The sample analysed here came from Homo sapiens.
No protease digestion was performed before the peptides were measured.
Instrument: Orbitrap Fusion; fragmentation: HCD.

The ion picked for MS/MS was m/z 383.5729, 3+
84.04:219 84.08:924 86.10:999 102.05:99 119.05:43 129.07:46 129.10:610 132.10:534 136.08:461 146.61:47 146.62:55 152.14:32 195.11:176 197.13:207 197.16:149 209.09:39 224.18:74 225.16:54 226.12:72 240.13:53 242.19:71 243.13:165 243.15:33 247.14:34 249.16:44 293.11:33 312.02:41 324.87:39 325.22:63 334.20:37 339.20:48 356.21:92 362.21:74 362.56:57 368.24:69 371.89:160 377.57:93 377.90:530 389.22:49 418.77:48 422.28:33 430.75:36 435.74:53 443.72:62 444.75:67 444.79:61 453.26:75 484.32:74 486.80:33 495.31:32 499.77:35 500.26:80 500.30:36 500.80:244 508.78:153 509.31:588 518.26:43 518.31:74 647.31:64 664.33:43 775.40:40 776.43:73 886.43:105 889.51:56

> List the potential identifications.
1. KLNKKLYEL (98%)

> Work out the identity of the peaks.
84.04 imm E-H2O, 84.08 imm K-NH3, 86.10 imm L/I, 102.05 imm E, 132.10 y1, 136.08 imm Y, 224.18 b2-H2O, 225.16 b2-NH3, 242.19 b2, 243.13 y2-H2O, 243.15 internal-NK, 293.11 internal-YE, 339.20 b3-NH3, 377.57 p-H2O 3+, 377.90 p-NH3 3+, 444.79 b7 2+, 484.32 b4, 500.30 b8-H2O 2+, 500.80 b8-NH3 2+, 509.31 b8 2+, 889.51 y7-H2O

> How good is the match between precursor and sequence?
The mass error is +0.3 ppm, as the calculated m/z is 383.5728.